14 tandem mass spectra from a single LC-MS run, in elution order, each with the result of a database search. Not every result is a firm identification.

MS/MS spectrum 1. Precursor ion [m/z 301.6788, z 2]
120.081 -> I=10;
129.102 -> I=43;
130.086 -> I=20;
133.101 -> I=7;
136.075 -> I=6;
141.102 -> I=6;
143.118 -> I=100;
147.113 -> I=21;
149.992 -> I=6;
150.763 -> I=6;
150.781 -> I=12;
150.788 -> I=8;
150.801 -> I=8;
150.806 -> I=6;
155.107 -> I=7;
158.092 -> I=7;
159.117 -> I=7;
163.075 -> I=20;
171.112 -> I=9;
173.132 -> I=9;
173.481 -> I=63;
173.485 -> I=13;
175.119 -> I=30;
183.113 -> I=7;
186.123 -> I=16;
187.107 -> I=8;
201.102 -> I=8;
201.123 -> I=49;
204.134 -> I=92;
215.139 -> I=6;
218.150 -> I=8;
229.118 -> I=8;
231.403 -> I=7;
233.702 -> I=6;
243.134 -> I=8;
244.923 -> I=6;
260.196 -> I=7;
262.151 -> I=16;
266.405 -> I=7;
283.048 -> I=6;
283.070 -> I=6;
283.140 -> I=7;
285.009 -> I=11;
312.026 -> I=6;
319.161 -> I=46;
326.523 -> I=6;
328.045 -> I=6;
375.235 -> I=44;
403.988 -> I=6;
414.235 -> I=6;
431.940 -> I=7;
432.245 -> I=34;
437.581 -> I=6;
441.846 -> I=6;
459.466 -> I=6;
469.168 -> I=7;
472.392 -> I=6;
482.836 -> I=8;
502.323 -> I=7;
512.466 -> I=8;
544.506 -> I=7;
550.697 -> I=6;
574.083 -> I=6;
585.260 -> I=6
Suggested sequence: unassigned

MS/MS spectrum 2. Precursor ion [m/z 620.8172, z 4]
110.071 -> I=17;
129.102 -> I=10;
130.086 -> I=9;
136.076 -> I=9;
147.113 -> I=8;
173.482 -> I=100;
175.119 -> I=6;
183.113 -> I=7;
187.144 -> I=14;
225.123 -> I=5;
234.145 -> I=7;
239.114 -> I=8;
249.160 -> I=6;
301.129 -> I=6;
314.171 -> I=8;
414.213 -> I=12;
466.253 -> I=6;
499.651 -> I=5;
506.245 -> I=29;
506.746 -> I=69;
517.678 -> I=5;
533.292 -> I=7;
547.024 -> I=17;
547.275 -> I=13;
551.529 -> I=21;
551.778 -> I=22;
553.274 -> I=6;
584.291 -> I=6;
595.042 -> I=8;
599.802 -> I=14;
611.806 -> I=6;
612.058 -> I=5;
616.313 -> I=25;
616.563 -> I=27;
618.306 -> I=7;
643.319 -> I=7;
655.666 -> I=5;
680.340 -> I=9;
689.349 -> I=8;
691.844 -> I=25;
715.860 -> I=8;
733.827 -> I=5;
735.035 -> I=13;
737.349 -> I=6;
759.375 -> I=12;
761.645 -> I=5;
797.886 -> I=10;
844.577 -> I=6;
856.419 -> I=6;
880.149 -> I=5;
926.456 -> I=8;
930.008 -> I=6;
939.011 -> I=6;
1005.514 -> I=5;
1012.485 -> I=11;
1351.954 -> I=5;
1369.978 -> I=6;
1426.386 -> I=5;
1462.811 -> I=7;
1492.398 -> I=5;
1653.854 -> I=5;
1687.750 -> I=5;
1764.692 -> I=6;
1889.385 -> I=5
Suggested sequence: no reliable match

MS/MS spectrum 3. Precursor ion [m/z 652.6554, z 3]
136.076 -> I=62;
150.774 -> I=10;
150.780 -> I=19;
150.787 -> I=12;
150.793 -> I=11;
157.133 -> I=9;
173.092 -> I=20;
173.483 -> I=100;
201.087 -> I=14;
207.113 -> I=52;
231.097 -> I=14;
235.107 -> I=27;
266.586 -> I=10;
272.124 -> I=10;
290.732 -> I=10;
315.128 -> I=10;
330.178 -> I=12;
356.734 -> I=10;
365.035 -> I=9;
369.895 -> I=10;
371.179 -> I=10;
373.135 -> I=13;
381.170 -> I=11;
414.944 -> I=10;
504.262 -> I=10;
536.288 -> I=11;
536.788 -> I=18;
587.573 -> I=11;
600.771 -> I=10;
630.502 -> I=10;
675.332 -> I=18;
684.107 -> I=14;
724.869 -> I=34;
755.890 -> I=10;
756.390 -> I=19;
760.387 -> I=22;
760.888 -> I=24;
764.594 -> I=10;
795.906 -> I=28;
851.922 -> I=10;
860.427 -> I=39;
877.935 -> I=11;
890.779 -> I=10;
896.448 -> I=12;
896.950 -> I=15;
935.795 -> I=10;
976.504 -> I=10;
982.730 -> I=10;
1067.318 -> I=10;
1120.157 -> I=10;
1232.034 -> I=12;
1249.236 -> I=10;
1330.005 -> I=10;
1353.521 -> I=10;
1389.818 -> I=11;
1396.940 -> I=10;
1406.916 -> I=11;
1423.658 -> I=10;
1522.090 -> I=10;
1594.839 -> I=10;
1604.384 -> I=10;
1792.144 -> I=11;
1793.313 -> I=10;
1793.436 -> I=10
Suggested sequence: not identified

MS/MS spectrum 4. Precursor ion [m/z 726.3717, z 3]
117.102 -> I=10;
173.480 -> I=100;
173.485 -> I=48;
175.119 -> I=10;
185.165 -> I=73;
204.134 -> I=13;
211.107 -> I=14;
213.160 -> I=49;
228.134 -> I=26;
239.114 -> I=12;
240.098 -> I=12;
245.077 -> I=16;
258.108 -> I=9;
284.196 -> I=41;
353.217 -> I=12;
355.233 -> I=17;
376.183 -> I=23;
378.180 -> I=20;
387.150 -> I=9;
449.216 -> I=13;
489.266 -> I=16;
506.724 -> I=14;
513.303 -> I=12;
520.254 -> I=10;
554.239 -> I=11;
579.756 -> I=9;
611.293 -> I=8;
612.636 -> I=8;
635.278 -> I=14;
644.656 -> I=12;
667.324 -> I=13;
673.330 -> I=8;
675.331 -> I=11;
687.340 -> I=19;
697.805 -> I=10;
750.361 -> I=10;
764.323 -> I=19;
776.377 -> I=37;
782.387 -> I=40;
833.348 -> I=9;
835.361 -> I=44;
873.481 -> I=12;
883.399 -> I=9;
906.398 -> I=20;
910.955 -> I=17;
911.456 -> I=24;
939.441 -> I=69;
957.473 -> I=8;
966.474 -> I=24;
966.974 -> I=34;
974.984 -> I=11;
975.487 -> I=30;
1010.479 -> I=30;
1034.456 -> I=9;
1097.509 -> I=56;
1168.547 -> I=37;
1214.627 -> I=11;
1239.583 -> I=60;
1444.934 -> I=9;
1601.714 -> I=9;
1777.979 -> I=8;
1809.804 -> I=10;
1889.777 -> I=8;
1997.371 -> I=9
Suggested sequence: no peptide assigned
Seems to contain ions of: THAPM(+15.99)LTDEEQAAEDAAC(+57.02)AK (3+, m/z 725.65): 239.114: b2 | 378.180: y3 | 449.216: y4 | 520.254: y5 | 554.239: b5 | 635.278: y6 | 667.324: b6 | 764.323: y7 | 835.361: y8 | 883.399: b8 | 906.398: y9 | 1034.456: y10

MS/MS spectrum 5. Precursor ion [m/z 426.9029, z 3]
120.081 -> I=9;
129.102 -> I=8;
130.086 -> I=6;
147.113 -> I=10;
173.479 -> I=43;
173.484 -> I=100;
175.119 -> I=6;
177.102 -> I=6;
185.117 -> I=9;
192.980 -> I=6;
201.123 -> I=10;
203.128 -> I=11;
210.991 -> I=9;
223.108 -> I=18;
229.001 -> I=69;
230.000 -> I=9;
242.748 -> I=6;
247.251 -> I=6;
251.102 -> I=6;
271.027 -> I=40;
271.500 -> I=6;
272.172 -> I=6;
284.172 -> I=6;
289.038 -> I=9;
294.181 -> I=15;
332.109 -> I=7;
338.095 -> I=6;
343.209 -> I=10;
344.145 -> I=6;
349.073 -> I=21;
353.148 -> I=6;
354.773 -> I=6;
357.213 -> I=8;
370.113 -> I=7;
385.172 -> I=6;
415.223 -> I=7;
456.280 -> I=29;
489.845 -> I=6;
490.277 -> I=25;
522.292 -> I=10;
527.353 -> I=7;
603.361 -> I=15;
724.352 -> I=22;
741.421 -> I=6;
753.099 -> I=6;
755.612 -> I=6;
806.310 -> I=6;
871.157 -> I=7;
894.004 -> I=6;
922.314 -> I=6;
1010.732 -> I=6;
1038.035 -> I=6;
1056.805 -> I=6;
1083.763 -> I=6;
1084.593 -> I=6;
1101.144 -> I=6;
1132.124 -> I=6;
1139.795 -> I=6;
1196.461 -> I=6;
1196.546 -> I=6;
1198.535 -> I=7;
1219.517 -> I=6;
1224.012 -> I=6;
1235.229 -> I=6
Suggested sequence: unassigned

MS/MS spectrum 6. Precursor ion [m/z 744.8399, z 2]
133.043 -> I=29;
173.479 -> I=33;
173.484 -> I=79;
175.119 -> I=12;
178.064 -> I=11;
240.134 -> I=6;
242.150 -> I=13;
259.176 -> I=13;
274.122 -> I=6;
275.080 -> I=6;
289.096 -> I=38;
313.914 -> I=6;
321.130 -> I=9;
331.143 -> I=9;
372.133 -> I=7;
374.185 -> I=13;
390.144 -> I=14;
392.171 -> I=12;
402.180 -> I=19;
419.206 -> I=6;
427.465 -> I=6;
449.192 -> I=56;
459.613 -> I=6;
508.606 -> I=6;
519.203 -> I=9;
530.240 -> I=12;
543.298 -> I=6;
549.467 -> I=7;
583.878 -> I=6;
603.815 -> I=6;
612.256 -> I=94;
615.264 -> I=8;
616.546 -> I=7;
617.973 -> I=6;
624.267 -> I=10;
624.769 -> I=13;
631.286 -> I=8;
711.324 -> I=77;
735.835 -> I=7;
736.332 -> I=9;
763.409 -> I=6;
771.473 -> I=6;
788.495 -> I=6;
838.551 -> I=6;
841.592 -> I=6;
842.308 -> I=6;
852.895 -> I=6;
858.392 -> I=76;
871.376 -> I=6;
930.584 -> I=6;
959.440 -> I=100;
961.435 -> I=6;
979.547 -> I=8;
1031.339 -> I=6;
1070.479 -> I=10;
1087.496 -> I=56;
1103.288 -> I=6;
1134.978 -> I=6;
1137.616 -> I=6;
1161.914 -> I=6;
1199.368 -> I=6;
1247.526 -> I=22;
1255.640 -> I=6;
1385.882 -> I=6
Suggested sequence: unassigned

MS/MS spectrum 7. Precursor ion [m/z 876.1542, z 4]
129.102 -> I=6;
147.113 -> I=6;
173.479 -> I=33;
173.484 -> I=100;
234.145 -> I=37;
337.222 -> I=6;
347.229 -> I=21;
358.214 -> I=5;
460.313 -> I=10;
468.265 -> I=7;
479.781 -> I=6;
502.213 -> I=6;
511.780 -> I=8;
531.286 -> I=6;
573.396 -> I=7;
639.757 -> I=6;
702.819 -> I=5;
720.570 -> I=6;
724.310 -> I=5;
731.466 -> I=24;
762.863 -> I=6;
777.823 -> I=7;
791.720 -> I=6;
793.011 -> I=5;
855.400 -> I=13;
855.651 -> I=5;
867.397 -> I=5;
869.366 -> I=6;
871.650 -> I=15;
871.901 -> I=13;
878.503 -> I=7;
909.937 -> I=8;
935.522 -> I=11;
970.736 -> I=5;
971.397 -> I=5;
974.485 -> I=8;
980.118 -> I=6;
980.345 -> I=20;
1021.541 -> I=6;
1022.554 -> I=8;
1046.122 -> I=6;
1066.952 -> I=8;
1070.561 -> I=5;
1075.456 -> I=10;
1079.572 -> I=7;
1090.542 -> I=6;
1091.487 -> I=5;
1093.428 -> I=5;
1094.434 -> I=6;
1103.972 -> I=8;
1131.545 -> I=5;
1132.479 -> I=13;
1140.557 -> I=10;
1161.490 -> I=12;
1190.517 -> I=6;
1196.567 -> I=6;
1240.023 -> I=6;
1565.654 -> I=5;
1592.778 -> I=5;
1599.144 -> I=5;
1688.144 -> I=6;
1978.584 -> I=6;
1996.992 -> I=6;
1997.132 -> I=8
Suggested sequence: no confident match

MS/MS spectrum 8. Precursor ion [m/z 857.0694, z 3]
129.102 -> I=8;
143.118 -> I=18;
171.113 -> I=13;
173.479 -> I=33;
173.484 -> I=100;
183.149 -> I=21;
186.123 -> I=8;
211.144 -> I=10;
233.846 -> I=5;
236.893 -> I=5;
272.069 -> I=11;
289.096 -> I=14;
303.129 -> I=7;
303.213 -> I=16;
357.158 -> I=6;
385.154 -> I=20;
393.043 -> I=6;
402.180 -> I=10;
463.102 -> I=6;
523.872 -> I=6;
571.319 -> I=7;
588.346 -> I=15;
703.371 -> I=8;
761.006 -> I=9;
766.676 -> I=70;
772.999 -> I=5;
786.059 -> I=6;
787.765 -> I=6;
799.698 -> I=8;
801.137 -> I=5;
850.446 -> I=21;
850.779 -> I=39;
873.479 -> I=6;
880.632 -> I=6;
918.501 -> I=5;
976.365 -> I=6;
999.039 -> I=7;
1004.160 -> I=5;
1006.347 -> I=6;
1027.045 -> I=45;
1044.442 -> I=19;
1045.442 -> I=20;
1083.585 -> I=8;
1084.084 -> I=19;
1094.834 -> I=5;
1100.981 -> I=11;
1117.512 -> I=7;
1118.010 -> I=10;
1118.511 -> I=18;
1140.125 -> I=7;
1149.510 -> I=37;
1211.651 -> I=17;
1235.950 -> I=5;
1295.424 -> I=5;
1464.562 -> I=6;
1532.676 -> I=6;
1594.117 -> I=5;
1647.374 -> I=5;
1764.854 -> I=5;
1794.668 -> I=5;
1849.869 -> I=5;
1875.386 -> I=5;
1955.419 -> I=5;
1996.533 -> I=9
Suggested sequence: unidentified

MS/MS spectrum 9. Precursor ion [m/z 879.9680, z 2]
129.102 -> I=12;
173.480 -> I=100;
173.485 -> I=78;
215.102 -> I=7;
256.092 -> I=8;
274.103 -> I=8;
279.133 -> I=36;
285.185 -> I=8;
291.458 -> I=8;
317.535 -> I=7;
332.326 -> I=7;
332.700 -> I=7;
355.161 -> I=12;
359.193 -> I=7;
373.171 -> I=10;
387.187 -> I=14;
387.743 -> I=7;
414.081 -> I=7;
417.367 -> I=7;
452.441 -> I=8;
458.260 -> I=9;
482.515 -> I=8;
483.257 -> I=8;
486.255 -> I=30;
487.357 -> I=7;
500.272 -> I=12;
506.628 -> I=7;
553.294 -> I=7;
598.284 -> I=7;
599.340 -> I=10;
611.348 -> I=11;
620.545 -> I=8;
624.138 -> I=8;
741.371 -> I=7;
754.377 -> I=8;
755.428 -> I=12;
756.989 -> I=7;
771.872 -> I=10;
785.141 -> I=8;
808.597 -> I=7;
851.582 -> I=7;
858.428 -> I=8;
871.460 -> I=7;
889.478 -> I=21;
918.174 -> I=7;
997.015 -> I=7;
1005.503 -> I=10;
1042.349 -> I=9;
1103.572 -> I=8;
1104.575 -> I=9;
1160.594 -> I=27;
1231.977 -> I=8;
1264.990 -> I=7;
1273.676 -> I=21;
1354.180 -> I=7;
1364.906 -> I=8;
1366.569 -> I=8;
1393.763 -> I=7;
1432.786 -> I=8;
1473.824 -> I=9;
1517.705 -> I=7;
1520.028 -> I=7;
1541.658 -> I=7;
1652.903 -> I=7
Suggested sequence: unknown

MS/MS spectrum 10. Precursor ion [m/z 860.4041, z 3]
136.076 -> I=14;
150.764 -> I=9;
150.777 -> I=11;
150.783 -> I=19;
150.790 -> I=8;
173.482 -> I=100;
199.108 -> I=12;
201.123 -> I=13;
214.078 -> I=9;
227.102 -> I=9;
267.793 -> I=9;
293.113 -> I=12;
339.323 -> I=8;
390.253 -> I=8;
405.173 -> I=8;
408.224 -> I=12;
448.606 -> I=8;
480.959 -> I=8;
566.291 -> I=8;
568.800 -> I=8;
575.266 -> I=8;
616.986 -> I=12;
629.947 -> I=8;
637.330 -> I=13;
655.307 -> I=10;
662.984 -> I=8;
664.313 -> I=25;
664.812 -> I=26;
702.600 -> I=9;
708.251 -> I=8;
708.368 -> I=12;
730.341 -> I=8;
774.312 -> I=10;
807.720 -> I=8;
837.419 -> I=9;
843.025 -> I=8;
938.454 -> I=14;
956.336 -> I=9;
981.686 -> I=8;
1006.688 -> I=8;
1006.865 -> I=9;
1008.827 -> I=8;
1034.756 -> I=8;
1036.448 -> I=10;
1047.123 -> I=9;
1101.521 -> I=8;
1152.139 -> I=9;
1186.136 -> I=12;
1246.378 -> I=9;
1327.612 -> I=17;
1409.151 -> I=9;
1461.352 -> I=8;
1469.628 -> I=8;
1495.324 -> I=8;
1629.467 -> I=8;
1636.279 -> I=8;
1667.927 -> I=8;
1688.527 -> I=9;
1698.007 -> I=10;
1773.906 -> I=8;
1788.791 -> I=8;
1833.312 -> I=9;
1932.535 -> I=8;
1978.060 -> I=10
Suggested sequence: no peptide assigned
Seems to contain ions of: EVYEGEVTELTPEYTEAAGTGFGK (3+, m/z 859.74): 408.224: y4 | 566.291: y6 | 637.330: y7 | 708.368: y8 | 938.454: y10 | 1036.448: b9 | 1101.521: y11 | 1327.612: y13

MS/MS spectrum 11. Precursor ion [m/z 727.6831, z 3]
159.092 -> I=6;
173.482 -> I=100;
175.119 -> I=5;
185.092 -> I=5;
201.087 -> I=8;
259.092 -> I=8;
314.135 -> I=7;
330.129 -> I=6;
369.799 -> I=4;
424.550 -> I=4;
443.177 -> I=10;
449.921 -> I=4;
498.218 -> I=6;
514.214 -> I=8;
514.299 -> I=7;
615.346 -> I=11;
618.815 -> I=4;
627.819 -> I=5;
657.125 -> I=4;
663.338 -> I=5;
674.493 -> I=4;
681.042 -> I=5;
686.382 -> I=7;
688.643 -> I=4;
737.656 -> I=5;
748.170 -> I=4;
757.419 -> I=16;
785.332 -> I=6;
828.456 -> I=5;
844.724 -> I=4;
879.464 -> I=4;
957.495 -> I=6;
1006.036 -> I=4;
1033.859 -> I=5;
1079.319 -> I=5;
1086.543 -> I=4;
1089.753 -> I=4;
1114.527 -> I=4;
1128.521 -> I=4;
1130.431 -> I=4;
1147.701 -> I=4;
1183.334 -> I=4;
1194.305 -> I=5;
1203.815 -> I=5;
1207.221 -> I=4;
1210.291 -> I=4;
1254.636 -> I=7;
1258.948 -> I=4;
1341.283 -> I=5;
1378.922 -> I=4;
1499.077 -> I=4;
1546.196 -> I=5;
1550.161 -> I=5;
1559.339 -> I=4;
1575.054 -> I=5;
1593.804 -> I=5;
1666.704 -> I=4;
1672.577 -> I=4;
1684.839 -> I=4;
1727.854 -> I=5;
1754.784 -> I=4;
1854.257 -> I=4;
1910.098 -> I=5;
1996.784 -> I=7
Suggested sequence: no peptide assigned

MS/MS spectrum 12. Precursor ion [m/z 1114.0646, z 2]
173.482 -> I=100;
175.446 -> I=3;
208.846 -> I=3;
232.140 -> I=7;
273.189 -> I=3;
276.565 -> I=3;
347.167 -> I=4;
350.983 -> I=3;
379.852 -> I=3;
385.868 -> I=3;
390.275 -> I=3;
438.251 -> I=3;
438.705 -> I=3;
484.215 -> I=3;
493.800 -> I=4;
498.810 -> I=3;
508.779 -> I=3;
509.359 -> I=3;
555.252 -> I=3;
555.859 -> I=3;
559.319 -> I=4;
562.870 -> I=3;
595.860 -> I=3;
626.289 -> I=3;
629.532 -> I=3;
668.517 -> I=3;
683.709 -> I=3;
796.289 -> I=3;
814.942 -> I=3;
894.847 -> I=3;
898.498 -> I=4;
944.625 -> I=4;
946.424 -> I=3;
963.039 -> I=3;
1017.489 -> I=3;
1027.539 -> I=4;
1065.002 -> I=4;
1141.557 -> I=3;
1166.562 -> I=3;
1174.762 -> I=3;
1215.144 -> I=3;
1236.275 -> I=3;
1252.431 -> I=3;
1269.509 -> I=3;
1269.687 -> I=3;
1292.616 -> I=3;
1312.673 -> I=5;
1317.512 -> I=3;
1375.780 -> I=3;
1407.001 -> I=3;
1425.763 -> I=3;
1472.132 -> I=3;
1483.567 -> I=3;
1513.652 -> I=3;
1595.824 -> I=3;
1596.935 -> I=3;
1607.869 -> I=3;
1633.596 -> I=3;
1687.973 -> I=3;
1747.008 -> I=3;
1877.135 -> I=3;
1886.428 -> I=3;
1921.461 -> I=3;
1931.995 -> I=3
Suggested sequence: no peptide assigned

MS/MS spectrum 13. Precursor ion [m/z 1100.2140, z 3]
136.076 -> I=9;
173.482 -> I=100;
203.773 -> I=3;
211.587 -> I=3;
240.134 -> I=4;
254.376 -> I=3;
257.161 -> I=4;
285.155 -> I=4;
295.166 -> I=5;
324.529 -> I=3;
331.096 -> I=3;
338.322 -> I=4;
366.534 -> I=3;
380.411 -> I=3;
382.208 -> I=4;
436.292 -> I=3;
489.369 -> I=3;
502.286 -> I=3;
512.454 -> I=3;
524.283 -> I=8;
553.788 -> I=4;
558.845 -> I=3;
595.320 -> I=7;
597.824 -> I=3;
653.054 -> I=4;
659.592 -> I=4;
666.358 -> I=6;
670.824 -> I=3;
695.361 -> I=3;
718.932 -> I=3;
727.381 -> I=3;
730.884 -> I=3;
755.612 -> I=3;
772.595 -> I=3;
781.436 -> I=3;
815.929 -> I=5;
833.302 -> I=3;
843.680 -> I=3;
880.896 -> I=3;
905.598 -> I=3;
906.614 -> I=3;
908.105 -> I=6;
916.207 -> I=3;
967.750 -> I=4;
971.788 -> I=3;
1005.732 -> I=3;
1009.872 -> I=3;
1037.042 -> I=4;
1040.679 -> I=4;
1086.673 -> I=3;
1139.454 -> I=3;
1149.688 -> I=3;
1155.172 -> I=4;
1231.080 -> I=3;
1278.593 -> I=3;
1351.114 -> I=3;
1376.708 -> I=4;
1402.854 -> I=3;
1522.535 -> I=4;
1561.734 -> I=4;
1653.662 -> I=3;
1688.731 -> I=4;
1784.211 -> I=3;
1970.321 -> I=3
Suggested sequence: no peptide assigned
Seems to contain ions of: AAAAPAAAAPAASASPAAAVAAAAADDKTAGDDLSAYL (3+, m/z 1099.88): 285.155: b4 | 295.166: y2 | 382.208: b5 | 524.283: b7 | 595.320: b8 | 666.358: b9

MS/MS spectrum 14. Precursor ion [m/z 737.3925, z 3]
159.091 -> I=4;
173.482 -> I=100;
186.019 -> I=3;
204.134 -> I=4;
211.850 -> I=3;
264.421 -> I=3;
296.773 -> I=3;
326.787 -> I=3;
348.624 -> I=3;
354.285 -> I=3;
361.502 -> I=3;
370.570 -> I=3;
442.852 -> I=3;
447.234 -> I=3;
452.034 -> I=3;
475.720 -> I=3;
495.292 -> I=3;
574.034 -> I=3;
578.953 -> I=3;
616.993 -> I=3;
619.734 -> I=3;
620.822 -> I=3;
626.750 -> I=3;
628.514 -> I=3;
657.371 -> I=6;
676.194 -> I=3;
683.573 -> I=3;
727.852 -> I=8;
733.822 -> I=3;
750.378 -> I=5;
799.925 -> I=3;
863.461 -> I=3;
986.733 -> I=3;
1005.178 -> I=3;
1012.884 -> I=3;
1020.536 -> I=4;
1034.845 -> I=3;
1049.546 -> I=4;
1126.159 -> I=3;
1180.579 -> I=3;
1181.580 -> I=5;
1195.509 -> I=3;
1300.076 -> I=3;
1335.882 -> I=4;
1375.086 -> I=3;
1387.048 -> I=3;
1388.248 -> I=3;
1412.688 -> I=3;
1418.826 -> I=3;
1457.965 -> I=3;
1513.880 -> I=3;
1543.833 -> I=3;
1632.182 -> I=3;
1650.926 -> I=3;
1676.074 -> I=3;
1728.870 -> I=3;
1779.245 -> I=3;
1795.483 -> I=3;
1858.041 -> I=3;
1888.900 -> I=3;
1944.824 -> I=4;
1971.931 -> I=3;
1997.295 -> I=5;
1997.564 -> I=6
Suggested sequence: ALPNVATC(+57.02)LVTGNLEPIGWGK
Confidence: weak, 60%
Explained peaks: 657.371: y6 | 159.091: imm(W) | 204.134: y2 | 495.292: b5 | 447.234: y4
Likely co-fragmented peptide: QYMWLFEEAVR (2+, m/z 736.36): 750.378: y6 | 863.461: y7 | 1049.546: y8 | 1180.579: y9

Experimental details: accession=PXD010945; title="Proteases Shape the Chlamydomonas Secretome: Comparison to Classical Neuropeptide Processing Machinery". Sample origin: Chlamydomonas reinhardtii. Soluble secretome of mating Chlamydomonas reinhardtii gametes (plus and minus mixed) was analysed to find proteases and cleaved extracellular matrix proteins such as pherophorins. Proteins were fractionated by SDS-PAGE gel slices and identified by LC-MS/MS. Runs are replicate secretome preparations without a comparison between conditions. Experimental condition: material: soluble secretome of mating gametes; extract: SDS-PAGE gel slice, tryptic digest. The digesting enzyme was trypsin. These are HCD spectra acquired on Orbitrap Fusion.